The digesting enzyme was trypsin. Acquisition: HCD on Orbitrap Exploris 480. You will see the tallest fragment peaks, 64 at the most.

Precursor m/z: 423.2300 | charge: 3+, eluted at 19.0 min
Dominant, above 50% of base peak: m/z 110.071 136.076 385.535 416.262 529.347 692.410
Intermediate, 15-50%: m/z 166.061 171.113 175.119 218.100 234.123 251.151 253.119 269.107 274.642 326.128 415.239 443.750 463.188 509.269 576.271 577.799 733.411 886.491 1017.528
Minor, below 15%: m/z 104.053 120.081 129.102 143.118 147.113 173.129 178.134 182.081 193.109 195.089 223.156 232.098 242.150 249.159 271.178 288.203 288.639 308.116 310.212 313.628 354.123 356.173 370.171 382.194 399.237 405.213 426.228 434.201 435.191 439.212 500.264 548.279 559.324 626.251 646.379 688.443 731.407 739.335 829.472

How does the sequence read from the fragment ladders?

The 3+ precursor ion, m/z 423.2300, has neutral mass 1266.668 Da.

We read the y series from the C-terminus, starting from water plus a proton (19.018):
y1 175.119: +156.101 = R
y2 288.203: +113.084 = L/I
y3 416.262: +128.059 = Q
y4 529.347: +113.085 = L/I
y5 692.410: +163.063 = Y
y6 829.472: +137.062 = H
y7 886.491: +57.019 = G
y8 1017.528: +131.037 = M
Taking the last y ion from MH+ leaves 250.15 = a gap, perhaps H + L/I

b series read N-terminus first; origin at a proton (1.007):
b2 251.151: +250.144 = a gap, perhaps H + L/I
b3 382.194: +131.043 = M
b4 439.212: +57.018 = G
b5 576.271: +137.059 = H
b6 739.335: +163.064 = Y

Result: (250.144 Da)MGHYLQLR, incomplete where a mass is shown. Each L may be isoleucine.

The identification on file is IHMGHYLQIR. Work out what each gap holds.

250.144 Da is IH, whose residues add up to 250.143.
The peptide's calculated mass is 1266.666 Da.

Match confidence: 99%
Assignments: y9+++ = 385.535, y4 = 529.347, y5 = 692.410, immonium H = 110.071, immonium Y = 136.076, y3 = 416.262, y8++ = 509.269, y7 = 886.491, y9++ = 577.799, y6++ = 415.239, internal HMGH = 463.188, b2 = 251.151, internal HMG = 326.128, y7++ = 443.750, internal HM = 269.107, b5 = 576.271, y1 = 175.119, y8 = 1017.528, a5 = 548.279, internal LQ = 242.150, y2 = 288.203, a2 = 223.156, internal GH = 195.089, b6++ = 370.171, b5++ = 288.639, y6 = 829.472, immonium M = 104.053, y3-NH3 = 399.237, b3 = 382.194, internal YLQ = 405.213, b6 = 739.335, b4 = 439.212, y2-NH3 = 271.178